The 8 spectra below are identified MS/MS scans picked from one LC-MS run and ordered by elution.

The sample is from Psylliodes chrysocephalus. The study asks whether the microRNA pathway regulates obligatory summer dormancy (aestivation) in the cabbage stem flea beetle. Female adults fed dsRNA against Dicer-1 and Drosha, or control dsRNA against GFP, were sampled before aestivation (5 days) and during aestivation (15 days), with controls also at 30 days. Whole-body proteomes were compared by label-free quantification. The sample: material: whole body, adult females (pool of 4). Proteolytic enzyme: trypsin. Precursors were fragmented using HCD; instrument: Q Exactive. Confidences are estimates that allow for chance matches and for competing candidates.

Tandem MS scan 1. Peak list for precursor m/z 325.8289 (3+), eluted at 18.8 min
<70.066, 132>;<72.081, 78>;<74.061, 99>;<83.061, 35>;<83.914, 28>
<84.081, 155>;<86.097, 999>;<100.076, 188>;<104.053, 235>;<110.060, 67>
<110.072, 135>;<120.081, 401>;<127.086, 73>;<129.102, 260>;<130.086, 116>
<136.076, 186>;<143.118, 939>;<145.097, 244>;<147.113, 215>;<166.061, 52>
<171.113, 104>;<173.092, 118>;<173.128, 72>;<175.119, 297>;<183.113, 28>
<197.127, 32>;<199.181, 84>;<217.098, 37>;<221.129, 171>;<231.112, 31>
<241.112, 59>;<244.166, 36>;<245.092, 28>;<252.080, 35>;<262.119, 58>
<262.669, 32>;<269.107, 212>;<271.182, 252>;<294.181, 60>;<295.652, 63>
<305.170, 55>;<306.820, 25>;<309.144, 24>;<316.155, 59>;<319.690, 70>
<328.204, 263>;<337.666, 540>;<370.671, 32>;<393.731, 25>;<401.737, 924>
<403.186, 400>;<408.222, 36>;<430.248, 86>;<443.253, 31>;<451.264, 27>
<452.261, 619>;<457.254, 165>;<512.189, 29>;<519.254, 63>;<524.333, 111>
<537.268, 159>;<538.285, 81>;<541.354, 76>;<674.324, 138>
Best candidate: GLMHENFK (firm)
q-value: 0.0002
Measured neutral mass: 974.465 Da
Peak annotations:
  74.06 y1++
  84.08 Imm-K-NH3
  86.10 Imm-L/I
  104.05 Imm-M
  110.07 Imm-H
  120.08 Imm-F
  129.10 y1-H2O
  130.09 y1-NH3
  143.12 a2
  147.11 y1
  171.11 b2
  241.11 internal MH-CO
  262.12 internal NF
  269.11 internal MH
  294.18 y2
  306.82 y7+++
  337.67 y5++
  403.19 y6++
  408.22 y3
  512.19 internal MHEN
  519.25 y4-H2O
  537.27 y4
  674.32 y5

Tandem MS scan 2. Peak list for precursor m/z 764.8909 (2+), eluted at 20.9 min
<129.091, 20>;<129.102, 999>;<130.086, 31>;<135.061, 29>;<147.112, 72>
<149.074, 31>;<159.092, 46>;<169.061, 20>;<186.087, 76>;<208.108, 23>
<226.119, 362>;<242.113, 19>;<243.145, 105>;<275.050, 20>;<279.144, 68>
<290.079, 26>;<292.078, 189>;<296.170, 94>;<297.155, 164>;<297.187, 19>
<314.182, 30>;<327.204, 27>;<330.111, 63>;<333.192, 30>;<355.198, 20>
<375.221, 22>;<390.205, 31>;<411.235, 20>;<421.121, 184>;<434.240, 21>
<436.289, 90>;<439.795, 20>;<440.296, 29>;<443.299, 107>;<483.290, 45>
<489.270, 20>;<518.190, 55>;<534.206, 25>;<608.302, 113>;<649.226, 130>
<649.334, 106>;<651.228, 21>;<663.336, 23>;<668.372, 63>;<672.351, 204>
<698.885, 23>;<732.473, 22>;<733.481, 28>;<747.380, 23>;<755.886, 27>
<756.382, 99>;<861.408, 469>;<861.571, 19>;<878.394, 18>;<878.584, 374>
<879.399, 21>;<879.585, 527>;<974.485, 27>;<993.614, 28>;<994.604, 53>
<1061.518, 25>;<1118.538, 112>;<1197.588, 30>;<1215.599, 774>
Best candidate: ANKPGSIPDQSTWK (firm)
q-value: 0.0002
Species: Psylliodes chrysocephalus
Measured neutral mass: 1527.767 Da
Peak annotations:
  129.10 y1-H2O
  130.09 y1-NH3
  147.11 y1
  159.09 Imm-W
  169.06 b2-NH3
  186.09 b2
  242.11 internal PGS
  243.15 internal NK
  296.17 b3-H2O
  297.16 b3-NH3
  314.18 b3
  333.19 y2
  355.20 internal PGSI
  411.24 b4
  434.24 y3
  608.30 y11++
  649.33 y5
  668.37 b7
  672.35 y12++
  755.89 precursor-H2O++
  756.38 precursor-NH3++
  861.41 y7
  974.49 y8
  1061.52 y9
  1118.54 y10
  1197.59 y11-H2O
  1215.60 y11

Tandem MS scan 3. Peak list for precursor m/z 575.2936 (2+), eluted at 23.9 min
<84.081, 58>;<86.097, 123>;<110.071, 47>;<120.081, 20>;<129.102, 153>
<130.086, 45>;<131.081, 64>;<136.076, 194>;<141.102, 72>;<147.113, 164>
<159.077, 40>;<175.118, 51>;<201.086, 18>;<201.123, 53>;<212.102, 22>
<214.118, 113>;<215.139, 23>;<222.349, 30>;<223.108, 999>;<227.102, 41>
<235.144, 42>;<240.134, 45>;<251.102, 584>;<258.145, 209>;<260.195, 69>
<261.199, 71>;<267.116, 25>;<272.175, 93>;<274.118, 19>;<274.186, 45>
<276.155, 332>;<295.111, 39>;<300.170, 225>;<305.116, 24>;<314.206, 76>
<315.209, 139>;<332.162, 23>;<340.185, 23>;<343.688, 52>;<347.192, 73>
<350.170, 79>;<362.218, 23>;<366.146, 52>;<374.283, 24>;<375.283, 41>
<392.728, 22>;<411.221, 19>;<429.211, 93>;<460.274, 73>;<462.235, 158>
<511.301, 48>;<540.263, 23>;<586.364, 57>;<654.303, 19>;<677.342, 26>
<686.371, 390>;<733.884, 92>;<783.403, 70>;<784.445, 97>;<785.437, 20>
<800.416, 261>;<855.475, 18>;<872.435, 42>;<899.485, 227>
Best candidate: SYVNPELAEK (firm)
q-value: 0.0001
Species: Psylliodes chrysocephalus
Measured neutral mass: 1148.573 Da
Peak annotations:
  84.08 Imm-K-NH3
  86.10 Imm-L/I
  129.10 y1-H2O
  130.09 y1-NH3
  136.08 Imm-Y
  147.11 y1
  201.09 internal AE
  212.10 internal NP
  214.12 internal VN
  223.11 a2
  227.10 internal PE
  251.10 b2
  258.15 y2-H2O
  276.16 y2
  332.16 b3-H2O
  340.19 internal PEL
  343.69 y6++
  347.19 y3
  350.17 b3
  411.22 internal PELA
  460.27 y4
  540.26 internal PELAE
  686.37 y6
  800.42 y7
  899.49 y8

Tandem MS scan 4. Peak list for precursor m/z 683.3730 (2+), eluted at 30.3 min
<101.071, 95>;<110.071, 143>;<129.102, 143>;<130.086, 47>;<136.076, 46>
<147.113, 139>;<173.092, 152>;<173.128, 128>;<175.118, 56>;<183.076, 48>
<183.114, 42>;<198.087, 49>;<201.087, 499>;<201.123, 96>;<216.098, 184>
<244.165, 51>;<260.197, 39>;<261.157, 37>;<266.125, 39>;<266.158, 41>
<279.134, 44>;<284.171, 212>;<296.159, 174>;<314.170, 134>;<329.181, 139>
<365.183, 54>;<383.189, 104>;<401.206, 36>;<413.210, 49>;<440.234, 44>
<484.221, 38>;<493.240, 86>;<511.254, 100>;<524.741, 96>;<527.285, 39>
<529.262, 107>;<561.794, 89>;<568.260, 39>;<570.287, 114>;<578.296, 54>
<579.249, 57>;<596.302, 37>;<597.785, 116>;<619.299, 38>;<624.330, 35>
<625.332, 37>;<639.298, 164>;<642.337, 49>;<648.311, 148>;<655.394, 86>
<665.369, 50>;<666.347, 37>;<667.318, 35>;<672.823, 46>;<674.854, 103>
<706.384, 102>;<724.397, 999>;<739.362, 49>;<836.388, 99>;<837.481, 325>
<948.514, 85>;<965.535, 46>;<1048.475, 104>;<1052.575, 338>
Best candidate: EALSQLPTLEHK (firm)
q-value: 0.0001
Species: Psylliodes chrysocephalus
Measured neutral mass: 1364.731 Da
Peak annotations:
  101.07 Imm-Q
  110.07 Imm-H
  129.10 y1-H2O
  130.09 y1-NH3
  147.11 y1
  173.09 a2
  173.13 internal LS-CO
  183.08 b2-H2O
  183.11 internal LS-H2O
  198.09 internal SQ-H2O
  201.09 b2
  201.12 internal LS
  216.10 internal SQ
  284.17 y2
  296.16 b3-H2O
  314.17 b3
  329.18 internal LSQ
  383.19 b4-H2O
  401.21 b4
  413.21 y3
  511.25 b5-H2O
  529.26 b5
  578.30 internal PTLEH
  624.33 b6-H2O
  642.34 b6
  674.85 precursor-NH3++
  706.38 y6-H2O
  724.40 y6
  837.48 y7
  948.51 y8-NH3
  965.54 y8
  1052.58 y9

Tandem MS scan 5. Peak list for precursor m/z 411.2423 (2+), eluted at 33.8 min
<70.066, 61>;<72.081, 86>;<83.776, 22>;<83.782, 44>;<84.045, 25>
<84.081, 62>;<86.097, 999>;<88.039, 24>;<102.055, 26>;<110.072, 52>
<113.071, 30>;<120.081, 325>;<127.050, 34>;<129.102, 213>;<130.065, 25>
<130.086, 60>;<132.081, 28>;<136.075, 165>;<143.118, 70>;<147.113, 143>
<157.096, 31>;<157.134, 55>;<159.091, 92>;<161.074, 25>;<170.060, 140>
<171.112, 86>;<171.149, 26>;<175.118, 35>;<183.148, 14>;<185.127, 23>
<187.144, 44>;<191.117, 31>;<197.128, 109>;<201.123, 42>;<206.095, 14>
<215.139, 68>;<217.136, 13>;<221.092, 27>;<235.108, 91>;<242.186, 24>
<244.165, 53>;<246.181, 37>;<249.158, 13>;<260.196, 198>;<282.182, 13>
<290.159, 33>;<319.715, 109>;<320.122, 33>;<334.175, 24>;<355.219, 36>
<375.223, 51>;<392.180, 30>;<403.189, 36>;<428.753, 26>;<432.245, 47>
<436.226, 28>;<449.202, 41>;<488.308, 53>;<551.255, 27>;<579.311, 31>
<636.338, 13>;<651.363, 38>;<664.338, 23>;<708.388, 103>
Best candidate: LGYIDIK (firm)
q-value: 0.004
Measured neutral mass: 820.470 Da
Peak annotations:
  84.08 Imm-K-NH3
  86.10 Imm-L/I
  88.04 Imm-D
  129.10 y1-H2O
  130.09 y1-NH3
  136.08 Imm-Y
  143.12 a2
  147.11 y1
  171.11 b2
  221.09 internal GY
  242.19 y2-H2O
  260.20 y2
  334.18 b3
  375.22 y3
  392.18 internal YID
  449.20 internal GYID
  488.31 y4
  651.36 y5
  708.39 y6

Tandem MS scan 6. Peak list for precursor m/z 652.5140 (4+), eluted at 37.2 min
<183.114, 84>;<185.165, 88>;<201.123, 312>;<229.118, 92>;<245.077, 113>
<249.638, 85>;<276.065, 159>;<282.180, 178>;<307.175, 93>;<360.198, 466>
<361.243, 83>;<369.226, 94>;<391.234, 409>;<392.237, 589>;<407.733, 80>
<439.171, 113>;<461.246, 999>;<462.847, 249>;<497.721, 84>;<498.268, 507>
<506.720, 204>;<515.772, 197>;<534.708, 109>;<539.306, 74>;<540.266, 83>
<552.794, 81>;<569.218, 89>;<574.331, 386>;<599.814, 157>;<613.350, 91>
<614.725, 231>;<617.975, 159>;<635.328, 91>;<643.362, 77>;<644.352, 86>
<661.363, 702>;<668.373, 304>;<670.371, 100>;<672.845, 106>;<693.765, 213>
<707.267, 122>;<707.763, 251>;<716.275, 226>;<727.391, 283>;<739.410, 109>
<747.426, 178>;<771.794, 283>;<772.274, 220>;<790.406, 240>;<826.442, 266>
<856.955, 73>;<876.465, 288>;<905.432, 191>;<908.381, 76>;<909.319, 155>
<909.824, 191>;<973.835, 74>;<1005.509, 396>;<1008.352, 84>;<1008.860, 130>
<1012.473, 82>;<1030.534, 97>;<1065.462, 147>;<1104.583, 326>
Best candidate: DWHGQHFC(+57.02)C(+57.02)WQC(+57.02)DESLTGQR (firm)
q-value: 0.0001
Species: Psylliodes chrysocephalus
Measured neutral mass: 2606.027 Da
Peak annotations:
  360.20 y3
  439.17 b3
  461.25 y4
  534.71 b8++
  574.33 y5
  614.73 b9++
  661.36 y6
  707.76 b10++
  716.28 b16+++
  771.79 b11++
  790.41 y7
  905.43 y8
  908.38 b7
  909.32 b13++
  909.82 b13++ iso1
  973.84 b14++
  1008.35 b15-H2O++
  1008.86 b15-H2O++ iso1
  1065.46 y9

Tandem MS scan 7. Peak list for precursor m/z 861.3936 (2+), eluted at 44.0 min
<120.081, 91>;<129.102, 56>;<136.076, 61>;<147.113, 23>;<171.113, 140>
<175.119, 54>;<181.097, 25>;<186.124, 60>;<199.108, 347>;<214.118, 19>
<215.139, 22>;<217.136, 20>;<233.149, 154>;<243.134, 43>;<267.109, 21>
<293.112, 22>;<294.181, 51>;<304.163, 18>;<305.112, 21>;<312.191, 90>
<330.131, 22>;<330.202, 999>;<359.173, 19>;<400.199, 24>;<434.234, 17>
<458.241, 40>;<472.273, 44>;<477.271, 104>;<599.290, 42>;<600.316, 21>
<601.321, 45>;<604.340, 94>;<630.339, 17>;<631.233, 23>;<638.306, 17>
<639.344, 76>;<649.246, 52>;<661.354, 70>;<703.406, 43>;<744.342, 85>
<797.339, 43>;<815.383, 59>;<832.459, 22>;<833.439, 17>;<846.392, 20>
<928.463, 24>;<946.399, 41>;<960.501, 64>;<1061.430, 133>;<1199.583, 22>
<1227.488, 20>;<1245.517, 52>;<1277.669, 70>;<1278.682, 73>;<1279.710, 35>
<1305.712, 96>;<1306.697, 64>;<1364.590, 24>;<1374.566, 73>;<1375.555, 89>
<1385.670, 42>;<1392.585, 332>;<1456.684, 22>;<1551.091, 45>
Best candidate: GKNQC(+57.02)GVSDDPSFPTL (good)
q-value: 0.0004
Species: Psylliodes chrysocephalus
Measured neutral mass: 1720.773 Da
Peak annotations:
  120.08 Imm-F
  171.11 internal PT-CO
  181.10 internal PT-H2O
  186.12 b2
  199.11 internal PT
  215.14 y2-H2O
  233.15 y2
  312.19 y3-H2O
  330.20 y3
  477.27 y4
  661.35 y6
  744.34 b7
  946.40 b9
  1061.43 b10
  1245.52 b12
  1364.59 a13
  1374.57 b13-H2O
  1375.56 b13-NH3
  1392.59 b13

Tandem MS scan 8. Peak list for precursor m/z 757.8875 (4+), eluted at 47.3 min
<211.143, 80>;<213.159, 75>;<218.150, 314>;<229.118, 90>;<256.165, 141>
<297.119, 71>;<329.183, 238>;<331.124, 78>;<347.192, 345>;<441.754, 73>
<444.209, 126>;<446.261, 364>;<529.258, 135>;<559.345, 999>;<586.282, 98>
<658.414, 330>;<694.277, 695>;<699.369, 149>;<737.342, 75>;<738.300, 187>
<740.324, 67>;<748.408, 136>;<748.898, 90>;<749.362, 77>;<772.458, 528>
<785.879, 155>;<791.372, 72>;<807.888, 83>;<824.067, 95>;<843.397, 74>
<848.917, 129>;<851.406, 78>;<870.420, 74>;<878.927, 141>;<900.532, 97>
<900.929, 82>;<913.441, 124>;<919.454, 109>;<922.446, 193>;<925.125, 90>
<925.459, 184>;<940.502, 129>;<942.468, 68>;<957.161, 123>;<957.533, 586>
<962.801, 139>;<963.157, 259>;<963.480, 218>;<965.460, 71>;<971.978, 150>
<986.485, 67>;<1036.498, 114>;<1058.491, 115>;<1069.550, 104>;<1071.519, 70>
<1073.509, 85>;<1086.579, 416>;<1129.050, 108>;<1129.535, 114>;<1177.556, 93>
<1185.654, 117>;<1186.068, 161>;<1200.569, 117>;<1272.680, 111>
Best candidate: AALSDQIKDEEKNQWSVEGQNVLVEAK (firm)
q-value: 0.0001
Species: Psylliodes chrysocephalus
Measured neutral mass: 3027.521 Da
Peak annotations:
  213.16 internal VL
  218.15 y2
  229.12 internal VE
  256.17 b3
  329.18 y3-H2O
  331.12 internal SDQ
  347.19 y3
  441.75 y8-H2O++
  444.21 internal LSDQ
  446.26 y4
  559.35 y5
  586.28 b6
  658.41 y6
  699.37 b7
  772.46 y7
  785.88 b14++
  824.07 b22+++
  870.42 b15-NH3++
  878.93 b15++
  913.44 b16-H2O++
  922.45 b16++
  925.13 y24+++
  925.46 b9-NH3
  940.50 y9-NH3
  957.53 y9
  971.98 b17++
  1036.50 b18++
  1069.55 y10-NH3
  1071.52 b10
  1086.58 y10
  1129.05 b20++
  1177.56 b21-NH3++
  1185.65 y11
  1186.07 b21++
  1200.57 b11
  1272.68 y12